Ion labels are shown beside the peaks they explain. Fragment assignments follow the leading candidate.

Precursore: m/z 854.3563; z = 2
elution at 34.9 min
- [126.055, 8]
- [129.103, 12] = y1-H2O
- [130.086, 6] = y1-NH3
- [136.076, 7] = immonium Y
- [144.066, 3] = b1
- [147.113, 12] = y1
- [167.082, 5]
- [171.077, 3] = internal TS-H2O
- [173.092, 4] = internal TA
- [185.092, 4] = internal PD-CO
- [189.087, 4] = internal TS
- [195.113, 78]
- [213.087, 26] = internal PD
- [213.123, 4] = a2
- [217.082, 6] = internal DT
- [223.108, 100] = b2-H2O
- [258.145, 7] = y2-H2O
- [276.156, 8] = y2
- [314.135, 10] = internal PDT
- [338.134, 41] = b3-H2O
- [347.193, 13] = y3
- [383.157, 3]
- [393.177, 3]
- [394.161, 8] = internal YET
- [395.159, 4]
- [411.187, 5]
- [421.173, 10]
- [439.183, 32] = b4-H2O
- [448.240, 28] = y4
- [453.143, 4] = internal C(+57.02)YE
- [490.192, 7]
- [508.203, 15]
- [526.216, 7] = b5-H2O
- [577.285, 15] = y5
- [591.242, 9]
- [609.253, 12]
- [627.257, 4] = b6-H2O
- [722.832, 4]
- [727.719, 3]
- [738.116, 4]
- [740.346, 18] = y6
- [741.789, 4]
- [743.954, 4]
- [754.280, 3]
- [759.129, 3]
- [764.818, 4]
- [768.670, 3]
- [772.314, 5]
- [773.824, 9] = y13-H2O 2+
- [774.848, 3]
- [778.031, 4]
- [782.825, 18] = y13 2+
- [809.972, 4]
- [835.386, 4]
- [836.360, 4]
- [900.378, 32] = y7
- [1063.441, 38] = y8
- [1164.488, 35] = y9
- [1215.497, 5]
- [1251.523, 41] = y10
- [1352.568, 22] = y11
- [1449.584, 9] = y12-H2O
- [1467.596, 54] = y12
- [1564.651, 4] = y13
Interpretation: (+42.01)-TPDTSTYC(+57.02)YETAEK
Probability: 0.80
Runners-up: anything else - 0.20
Neutral mass: 1706.698 Da

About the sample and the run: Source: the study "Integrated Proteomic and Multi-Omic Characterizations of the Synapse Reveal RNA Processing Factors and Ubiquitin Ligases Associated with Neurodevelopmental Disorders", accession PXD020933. Species listed for the study: Homo sapiens and Mus musculus. Sample details: strain: hiPSC-derived induced neurons; material: induced neurons; time: 3 weeks; extract: postsynaptic density fraction. Digested with trypsin. Tandem mass spectra were obtained on Q Exactive by means of HCD fragmentation.